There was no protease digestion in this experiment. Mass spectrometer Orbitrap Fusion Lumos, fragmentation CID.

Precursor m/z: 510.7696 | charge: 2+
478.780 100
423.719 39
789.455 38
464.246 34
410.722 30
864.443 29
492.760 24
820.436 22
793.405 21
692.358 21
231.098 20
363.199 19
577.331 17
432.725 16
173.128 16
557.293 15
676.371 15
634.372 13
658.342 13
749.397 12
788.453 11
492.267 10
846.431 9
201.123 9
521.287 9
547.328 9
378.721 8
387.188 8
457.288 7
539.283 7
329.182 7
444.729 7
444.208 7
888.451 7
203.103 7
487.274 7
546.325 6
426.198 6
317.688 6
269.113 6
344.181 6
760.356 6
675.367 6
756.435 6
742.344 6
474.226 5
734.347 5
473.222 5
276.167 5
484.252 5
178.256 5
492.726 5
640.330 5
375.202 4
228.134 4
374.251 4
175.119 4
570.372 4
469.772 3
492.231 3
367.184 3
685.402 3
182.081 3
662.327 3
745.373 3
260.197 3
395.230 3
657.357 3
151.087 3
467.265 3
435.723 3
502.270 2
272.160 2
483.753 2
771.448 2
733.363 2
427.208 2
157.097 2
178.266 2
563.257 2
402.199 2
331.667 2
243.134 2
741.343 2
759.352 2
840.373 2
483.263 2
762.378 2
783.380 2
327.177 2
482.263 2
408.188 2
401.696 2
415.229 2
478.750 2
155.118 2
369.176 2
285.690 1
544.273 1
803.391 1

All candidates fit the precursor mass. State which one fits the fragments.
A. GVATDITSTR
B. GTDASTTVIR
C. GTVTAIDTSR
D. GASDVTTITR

Choose A, GVATDITSTR.

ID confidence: very high
Annotated peaks:
157.10 → b2
175.12 → y1
228.13 → b3
272.16 → int. VAT
276.17 → y2
329.18 → b4
363.20 → y3
387.19 → int. VATD
423.72 → y8-H2O++
426.20 → b5-H2O
432.73 → y8++
444.21 → b5
464.25 → y4
482.26 → y9++
539.28 → b6-H2O
557.29 → b6
577.33 → y5
640.33 → b7-H2O
658.34 → b7
692.36 → y6
745.37 → b8
793.41 → y7
864.44 → y8
Likely also present: TEIEGTQKL, charge 2, m/z 509.77; its peaks: b2 231.10, y2 260.20, b3 344.18, b4 473.22, y5 546.33, y6 675.37, b7 759.35, y7 788.45